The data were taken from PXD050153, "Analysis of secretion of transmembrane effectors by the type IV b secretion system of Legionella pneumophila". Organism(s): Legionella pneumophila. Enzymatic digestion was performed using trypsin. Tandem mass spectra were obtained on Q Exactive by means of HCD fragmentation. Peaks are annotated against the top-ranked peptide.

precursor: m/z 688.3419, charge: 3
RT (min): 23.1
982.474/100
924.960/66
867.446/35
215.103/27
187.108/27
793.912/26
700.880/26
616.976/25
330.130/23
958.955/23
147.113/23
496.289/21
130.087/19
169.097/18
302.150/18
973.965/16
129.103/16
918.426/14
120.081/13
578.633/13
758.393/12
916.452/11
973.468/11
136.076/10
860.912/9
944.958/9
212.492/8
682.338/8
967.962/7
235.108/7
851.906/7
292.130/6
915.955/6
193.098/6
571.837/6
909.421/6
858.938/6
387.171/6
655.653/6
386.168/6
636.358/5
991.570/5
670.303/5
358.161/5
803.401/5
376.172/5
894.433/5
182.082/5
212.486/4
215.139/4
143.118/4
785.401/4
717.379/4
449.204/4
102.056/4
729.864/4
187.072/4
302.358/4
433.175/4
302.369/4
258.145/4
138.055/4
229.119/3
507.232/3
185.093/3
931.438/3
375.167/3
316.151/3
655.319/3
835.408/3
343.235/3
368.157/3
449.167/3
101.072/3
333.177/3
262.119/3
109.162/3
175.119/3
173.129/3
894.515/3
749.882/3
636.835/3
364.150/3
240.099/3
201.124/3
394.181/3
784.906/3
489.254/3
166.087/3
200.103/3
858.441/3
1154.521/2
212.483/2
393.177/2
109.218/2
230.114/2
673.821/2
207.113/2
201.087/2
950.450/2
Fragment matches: 147.113 (y(1) +K), 333.177 (y(3) +GE), 717.379 (y(7)), 571.837 (y(10)^2+ +LRR), 636.358 (y(11)^2+ +E), 700.880 (y(12)^2+ +E), 758.393 (y(13)^2+ +D), 793.912 (y(14)^2+ +A), 867.446 (y(15)^2+ +F), 578.633 (y(15)^3+), 924.960 (y(16)^2+ +D), 616.976 (y(16)^3+), 982.474 (y(17)^2+ +D), 655.319 (y(17)^3+), 215.103 (b(2) +VD), 330.130 (b(3) +D), 673.821 (b(11)^2+), 894.433 (b(16)^2+), 958.955 (b(17)^2+ +E), 129.103 (y(1)-H2O), 130.087 (y(1)-NH3), 258.145 (y(2)-H2O), 316.151 (y(3)-NH3), 302.150 (y(6)-NH3^2+), 749.882 (y(13)-NH3^2+), 784.906 (y(14)-H2O^2+), 785.401 (y(14)-NH3^2+), 858.441 (y(15)-H2O^2+), 858.938 (y(15)-NH3^2+), 915.955 (y(16)-H2O^2+), 916.452 (y(16)-NH3^2+), 973.468 (y(17)-H2O^2+), 973.965 (y(17)-NH3^2+), 950.450 (b(17)-NH3^2+), 187.108 (a(2)), 682.338 (precursor-H2O^3+), 173.129 (internal SL-CO), 185.093 (internal PS), 187.072 (internal AD), 201.124 (internal SL), 449.167 (internal DDFA), 102.056 (imm. E), 120.081 (imm. F), 655.653 (y(17)^3+ iso1)
Peptide call: VDDFADEELRRPSSLGEK
Certainty: 99%
Mods: none; Formula: C87H139N25O33; Theoretical neutral mass: 2061.9967 Da; Error: +3.5 ppm; Matched intensity: 69%; Backbone bonds with an ion: 12 of 17; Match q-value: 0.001; Neutral mass: 2062.004 Da; Residues the ladder does not order: L9-R11, P12-L15